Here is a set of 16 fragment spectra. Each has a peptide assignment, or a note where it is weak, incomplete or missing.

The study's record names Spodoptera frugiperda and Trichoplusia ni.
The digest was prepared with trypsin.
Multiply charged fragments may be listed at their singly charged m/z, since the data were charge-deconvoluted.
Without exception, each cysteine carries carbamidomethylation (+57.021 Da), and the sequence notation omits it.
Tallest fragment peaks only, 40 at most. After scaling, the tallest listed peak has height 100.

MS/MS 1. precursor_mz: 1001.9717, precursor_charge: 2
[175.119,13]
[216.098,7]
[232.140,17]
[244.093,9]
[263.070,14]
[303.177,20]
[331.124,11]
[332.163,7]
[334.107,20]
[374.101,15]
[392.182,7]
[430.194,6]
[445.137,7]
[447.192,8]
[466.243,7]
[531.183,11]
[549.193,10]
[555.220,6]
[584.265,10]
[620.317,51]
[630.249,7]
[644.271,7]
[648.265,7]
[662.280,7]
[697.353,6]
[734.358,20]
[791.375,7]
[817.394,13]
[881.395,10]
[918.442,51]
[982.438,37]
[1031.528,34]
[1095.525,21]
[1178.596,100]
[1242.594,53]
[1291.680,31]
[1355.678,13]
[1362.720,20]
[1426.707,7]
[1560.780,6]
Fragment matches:
y1: 175.119
y2: 232.140
y3: 303.177
y4: 466.243
y6: 620.317
y7: 734.358
y8: 881.395
y9: 982.438
y10: 1095.525
y11: 1242.594
y12: 1355.678
y13: 1426.707
b4: 430.194
b6: 648.265
y8-64: 817.394
y9-64: 918.442
y10-64: 1031.528
y11-64: 1178.596
y12-64: 1291.680
y13-64: 1362.720
b6-64: 584.265
b6-18: 630.249
b7-64: 697.353
internal-SQ: 216.098
internal-QD: 244.093
internal-DM(ox): 263.070
internal-SQD: 331.124
internal-M(ox)AI: 332.163
internal-DM(ox)A: 334.107
internal-DM(ox)AI: 447.192
Match: VSQDM(ox)AIFITM(ox)NPGYAGR
Reliability: 99%
Other possibilities: none in contention

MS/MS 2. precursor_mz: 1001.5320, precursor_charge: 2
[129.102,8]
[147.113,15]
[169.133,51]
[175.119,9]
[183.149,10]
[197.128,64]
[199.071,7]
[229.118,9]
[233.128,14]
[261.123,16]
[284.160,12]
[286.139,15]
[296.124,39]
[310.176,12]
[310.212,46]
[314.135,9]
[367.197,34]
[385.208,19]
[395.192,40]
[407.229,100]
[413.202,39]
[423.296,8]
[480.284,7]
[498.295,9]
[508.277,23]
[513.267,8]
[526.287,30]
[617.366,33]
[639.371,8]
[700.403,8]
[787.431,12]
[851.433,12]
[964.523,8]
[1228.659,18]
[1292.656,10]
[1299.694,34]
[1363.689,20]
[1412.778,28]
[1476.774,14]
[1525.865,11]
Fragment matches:
y1: 147.113
y2: 310.176
y3: 407.229
y5: 617.366
y7: 851.433
y8: 964.523
y11: 1292.656
y12: 1363.689
y13: 1476.774
b3: 314.135
b4: 413.202
b5: 526.287
b6: 639.371
y1-18: 129.102
y6-64: 700.403
y7-64: 787.431
y11-64: 1228.659
y12-64: 1299.694
y13-64: 1412.778
y14-64: 1525.865
b2-18: 199.071
b3-18: 296.124
b4-18: 395.192
b5-18: 508.277
a3: 286.139
a4: 385.208
a5: 498.295
internal-PV-28: 169.133
internal-PV: 197.128
internal-PY-28: 233.128
internal-PY: 261.123
internal-SPV: 284.160
internal-PVI: 310.212
internal-PVII: 423.296
Match: ESPVIIANDVLSM(ox)PIPYK
Reliability: 99%
Other possibilities: none in contention

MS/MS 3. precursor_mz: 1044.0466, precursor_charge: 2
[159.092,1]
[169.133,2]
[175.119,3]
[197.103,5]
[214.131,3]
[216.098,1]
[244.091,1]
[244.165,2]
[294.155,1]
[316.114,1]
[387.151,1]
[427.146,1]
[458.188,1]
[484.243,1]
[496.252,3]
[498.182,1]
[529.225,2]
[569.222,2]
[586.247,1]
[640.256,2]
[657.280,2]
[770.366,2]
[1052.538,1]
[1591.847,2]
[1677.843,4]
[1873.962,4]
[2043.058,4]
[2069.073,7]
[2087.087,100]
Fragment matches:
y1: 175.119
y4: 496.252
y9: 1052.538
y16: 1677.843
y18: 1873.962
b2: 214.131
b16: 1591.847
b2-17: 197.103
b3-17: 294.155
precursor: 2087.087
Match: GRPVPAGGTLETVLNEYASR
Reliability: 90%
Other possibilities: none in contention

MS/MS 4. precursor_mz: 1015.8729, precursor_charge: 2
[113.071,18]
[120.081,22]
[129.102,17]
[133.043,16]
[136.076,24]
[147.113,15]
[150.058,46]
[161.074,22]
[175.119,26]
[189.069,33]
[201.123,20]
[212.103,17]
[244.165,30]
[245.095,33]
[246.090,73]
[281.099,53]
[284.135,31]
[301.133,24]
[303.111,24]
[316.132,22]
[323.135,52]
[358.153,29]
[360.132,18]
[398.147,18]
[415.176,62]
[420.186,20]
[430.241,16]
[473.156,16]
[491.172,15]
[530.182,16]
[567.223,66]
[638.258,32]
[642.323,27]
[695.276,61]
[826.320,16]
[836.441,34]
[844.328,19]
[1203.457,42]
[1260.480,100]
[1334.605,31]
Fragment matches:
y1: 150.058
y2: 281.099
b8: 844.328
b13: 1203.457
b14: 1260.480
b3-18: 323.135
b4-18: 420.186
b5-18: 567.223
b6-18: 638.258
b7-18: 695.276
b8-18: 826.320
internal-GM-28: 161.074
internal-GM: 189.069
internal-PN: 212.103
internal-PM(ox): 245.095
internal-GMG: 246.090
internal-GMGG: 303.111
internal-PM(ox)A: 316.132
Match: EPNPM(ox)AGMGGGMGGMGGMGGMM
Reliability: 60%
Other possibilities: none in contention

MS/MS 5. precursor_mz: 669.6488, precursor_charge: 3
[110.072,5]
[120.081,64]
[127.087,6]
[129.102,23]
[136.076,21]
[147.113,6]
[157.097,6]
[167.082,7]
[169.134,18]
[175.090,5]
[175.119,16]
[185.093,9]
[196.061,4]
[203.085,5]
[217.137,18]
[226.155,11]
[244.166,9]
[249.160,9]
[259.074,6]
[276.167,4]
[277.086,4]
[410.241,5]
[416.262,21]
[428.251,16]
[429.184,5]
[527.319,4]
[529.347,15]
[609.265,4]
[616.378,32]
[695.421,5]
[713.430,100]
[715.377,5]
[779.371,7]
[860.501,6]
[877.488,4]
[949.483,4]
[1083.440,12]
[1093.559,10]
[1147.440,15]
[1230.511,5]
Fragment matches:
y1: 175.119
y4: 416.262
y5: 529.347
y6: 616.378
y7: 713.430
y8: 860.501
b2: 226.155
b10: 1147.440
y7-18: 695.421
b10-64: 1083.440
b11-64: 1230.511
internal-PS-28: 157.097
internal-PS-18: 167.082
internal-PS: 185.093
Imm-F: 120.081
Match: KPPAM(ox)M(ox)NDDDFPSLGLAR
Reliability: 90%
Other possibilities: none in contention

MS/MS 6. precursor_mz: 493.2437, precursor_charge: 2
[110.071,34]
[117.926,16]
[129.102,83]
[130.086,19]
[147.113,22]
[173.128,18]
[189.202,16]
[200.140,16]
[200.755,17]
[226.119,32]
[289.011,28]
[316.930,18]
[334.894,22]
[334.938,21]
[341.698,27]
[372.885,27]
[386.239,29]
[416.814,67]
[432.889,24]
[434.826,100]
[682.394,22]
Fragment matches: none made
Match: no confident match

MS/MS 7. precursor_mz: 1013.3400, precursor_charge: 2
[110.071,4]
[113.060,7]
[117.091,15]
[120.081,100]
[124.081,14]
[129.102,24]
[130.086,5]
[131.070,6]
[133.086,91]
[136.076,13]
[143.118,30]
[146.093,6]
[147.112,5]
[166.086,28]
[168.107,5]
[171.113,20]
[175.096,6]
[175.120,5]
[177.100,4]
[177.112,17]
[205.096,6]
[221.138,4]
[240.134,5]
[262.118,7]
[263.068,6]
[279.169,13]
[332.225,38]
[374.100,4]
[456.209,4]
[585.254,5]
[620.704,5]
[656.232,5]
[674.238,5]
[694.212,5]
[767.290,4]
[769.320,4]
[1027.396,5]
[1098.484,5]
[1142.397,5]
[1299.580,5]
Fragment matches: none made
Match: unassigned

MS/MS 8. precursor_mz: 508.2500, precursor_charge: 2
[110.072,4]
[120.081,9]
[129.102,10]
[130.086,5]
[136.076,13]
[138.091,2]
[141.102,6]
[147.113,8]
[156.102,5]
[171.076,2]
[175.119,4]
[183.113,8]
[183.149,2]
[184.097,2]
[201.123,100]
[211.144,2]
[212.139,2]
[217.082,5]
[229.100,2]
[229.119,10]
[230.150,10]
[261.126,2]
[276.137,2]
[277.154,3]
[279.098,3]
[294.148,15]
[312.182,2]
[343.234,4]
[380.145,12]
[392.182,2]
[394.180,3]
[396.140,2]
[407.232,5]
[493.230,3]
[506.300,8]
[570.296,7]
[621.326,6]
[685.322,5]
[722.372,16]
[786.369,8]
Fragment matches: none made
Match: no confident match

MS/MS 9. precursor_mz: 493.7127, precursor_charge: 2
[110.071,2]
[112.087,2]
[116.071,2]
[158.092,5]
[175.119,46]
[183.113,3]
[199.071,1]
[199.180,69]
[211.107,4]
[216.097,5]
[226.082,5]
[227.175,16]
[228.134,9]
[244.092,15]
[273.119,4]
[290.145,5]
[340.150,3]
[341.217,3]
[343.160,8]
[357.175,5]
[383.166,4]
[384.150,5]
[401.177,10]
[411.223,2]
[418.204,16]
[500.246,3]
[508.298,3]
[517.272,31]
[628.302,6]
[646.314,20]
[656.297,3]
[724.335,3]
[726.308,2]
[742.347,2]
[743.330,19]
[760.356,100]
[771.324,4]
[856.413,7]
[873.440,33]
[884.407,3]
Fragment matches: none made
Match: not identified

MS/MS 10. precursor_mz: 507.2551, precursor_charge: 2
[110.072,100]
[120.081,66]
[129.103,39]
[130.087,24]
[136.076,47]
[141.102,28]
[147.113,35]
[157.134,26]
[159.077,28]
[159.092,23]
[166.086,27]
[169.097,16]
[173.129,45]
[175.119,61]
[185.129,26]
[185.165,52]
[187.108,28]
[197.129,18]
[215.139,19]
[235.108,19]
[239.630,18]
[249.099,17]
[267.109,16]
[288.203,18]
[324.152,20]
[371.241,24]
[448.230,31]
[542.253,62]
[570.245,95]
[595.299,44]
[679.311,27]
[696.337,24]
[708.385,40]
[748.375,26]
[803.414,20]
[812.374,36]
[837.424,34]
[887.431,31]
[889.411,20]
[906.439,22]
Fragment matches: none made
Match: unidentified

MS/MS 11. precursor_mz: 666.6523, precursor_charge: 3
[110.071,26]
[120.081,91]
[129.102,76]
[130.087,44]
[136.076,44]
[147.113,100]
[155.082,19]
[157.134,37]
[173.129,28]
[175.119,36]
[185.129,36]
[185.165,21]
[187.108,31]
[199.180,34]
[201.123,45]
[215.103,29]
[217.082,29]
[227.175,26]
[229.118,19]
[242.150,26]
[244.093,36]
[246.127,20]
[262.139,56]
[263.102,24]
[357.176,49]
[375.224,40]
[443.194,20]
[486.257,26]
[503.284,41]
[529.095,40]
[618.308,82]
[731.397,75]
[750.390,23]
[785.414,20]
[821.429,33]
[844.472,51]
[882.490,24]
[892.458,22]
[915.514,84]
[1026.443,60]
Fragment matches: none made
Match: no confident match

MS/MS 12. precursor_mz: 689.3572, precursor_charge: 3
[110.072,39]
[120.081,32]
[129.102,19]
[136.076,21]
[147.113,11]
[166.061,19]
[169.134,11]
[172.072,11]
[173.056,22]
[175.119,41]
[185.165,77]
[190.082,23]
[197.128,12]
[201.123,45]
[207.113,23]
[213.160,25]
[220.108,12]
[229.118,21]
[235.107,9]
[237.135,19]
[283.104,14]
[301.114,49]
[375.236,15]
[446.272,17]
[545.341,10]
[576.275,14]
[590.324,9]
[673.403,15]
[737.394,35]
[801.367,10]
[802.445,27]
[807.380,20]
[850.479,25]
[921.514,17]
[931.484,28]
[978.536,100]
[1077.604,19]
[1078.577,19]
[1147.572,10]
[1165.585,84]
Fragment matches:
y1: 175.119
y10^2: 576.275
Match: SGLRELMKM(ox)SGICADILR
Reliability: 15%
Other possibilities: SGLRELM(ox)KMSGICADILR 10%
Too few site-determining ions to place the modification firmly.

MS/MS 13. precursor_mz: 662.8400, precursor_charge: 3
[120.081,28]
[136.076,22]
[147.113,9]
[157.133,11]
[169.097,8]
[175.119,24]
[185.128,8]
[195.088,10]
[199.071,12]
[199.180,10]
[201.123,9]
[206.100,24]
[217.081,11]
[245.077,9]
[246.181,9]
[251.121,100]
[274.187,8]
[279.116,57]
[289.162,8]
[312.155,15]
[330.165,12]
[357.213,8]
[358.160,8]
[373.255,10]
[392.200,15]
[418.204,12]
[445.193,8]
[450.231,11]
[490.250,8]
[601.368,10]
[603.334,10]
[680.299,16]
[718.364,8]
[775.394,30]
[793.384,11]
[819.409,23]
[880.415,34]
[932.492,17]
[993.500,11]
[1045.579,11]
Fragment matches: none made
Match: none found

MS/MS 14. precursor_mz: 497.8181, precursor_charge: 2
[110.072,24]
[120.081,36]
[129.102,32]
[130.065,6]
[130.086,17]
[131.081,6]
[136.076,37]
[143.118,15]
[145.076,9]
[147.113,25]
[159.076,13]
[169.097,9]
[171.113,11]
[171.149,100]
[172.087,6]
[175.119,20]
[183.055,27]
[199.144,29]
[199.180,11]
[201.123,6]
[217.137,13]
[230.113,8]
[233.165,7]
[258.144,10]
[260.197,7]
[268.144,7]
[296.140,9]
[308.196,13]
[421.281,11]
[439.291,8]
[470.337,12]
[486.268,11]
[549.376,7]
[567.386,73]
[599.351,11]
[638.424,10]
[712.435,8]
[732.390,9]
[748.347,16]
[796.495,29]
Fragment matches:
y1: 147.113
y2: 260.197
y4: 470.337
y5: 567.386
y6: 638.424
y8: 796.495
b2: 199.144
y1-18: 129.102
y1-17: 130.086
a2: 171.149
internal-SA-28: 131.081
internal-SA: 159.076
internal-AP: 169.097
internal-SAA: 230.113
internal-VSA: 258.144
internal-PPL: 308.196
internal-PPLL: 421.281
Match: VVSAAPPLLK
Reliability: 95%
Other possibilities: none in contention

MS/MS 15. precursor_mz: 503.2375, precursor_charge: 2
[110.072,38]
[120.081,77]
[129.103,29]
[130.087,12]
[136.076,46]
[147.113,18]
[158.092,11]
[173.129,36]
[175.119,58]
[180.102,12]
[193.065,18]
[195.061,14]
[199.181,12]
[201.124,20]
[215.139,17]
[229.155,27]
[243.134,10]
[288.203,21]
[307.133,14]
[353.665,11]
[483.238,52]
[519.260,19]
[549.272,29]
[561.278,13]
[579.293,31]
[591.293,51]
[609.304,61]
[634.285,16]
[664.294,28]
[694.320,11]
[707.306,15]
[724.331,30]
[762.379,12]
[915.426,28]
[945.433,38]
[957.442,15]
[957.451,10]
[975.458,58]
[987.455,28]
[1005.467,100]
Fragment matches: none made
Match: no reliable match

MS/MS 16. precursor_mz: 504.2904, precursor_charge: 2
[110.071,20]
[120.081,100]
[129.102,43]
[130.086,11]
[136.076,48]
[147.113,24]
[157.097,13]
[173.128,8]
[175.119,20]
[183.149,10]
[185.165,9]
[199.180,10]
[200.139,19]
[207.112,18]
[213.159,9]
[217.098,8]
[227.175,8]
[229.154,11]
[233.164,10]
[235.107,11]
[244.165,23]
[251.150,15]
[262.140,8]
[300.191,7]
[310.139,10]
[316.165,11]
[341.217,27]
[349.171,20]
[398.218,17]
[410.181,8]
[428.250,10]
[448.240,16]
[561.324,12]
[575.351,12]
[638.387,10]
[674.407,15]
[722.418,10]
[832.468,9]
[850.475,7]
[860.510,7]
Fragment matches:
y1: 147.113
y2: 262.140
y3: 349.171
y4: 448.240
y5: 561.324
y6: 674.407
y8: 860.510
b2: 235.107
y1-18: 129.102
y1-17: 130.086
b2-18: 217.098
b3-18: 316.165
a2: 207.112
internal-SVL: 300.191
Imm-F: 120.081
Match: FSVLIVSDK
Reliability: 99%
Other possibilities: none in contention